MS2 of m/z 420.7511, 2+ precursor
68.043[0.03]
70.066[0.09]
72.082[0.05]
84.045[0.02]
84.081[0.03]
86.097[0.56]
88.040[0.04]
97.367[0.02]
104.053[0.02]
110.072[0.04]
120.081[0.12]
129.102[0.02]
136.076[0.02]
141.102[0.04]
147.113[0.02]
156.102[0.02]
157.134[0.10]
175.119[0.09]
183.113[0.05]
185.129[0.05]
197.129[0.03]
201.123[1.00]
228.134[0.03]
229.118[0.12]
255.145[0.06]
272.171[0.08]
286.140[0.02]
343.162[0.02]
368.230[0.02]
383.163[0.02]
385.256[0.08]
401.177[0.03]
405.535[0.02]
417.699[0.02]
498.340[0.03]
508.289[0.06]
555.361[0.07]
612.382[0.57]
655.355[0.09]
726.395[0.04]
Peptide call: DLGGLLPR
Est. probability: 0.99
Runners-up: none
Precursor mass error: +1.4 ppm | Cleavages seen: 6 of 7 | From protein: SAM-dependent methyltransferase (Pden_2584, A1B577) | Organism: Paracoccus denitrificans | Neutral mass: 839.488 Da | Order not fixed by the main ion series: D1-L2
Annotation:
175.119 y1
272.171 y2
385.256 y3
498.340 y4
555.361 y5
612.382 y6
229.118 b2
286.140 b3
343.162 b4
255.145 y2-17
368.230 y3-17
88.040 a1
201.123 a2
228.134 int(LGG)
70.066 Imm-P
86.097 Imm-L/I

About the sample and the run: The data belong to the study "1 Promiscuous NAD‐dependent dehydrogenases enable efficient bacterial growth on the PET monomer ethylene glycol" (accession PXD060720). In terms of species, the sample is from Paracoccus denitrificans SD1. Experimental condition: material: cells. Digestion of the proteins employed trypsin. The measurements used Orbitrap Exploris 480 as the mass spectrometer and HCD for fragmentation.